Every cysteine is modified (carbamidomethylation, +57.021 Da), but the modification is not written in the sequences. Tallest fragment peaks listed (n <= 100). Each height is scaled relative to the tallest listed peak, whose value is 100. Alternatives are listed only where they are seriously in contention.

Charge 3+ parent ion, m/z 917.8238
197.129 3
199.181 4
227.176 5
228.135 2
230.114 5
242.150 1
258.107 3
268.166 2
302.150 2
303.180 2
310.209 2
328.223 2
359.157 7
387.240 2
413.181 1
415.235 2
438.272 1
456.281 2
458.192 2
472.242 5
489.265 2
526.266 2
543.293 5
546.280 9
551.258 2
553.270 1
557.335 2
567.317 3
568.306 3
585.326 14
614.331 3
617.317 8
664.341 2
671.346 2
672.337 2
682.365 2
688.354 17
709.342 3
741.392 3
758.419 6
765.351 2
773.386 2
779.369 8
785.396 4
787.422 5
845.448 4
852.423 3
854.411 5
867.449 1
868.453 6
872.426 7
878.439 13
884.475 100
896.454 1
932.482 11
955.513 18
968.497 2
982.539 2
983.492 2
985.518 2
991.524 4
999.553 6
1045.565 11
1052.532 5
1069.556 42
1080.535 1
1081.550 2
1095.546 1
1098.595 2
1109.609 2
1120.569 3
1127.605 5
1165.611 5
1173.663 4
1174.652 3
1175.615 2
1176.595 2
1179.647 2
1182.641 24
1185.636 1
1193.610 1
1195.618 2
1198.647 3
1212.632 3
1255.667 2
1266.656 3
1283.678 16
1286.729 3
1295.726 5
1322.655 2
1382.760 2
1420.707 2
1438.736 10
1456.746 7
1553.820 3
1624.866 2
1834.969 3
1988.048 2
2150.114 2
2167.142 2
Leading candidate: LLTQEPGFIQAGNSLLNAPVAAGWQR (confidence 99%)
Elemental formula: C124H195N35O36; Calculated monoisotopic mass: 2750.4504 Da; Explained intensity: 67%; Cleavages seen: 19 of 25; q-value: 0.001; Protein match: Selenocysteine-specific elongation factor (selB, A0A7H8UBV5); Protein positions: 396-421; Measured neutral mass: 2750.450 Da
Ion assignments:
internal PV 197.129
a2 199.181
b2 227.176
internal LN 228.135
internal TQ 230.114
internal IQ 242.150
internal QE 258.107
internal APV 268.166
internal PGF 302.150
y2 303.180
b3-18 310.209
b3 328.223
internal TQE 359.157
internal PGFI 415.235
b4-18 438.272
b4 456.281
internal LTQE 472.242
internal PGFIQ 543.293
y4 546.280
b5-18 567.317
b5 585.326
internal PGFIQA 614.331
y5 617.317
y6 688.354
y7 787.422
y8-17 867.449
b8-18 868.453
y8 884.475
y9 955.513
b9 999.553
y10-17 1052.532
y10 1069.556
b10-18 1109.609
b10 1127.605
y11-17 1165.611
y11 1182.641
b11 1198.647
y23^2 1212.632
b12 1255.667
y12 1295.726
y13 1382.760
b14-18 1438.736
b14 1456.746
y15 1553.820
y16 1624.866
y21-17 2150.114
y21 2167.142

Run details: Biological source: Enterobacter cloacae. Sample details: strain: ATCC 23355; material: cell lysate; extract: streptavidin enrichment of click-labelled proteins. Digestion enzyme: trypsin. Instrument for these spectra: Q Exactive Plus. Charge deconvolution was applied to those fragments whose charge was readable.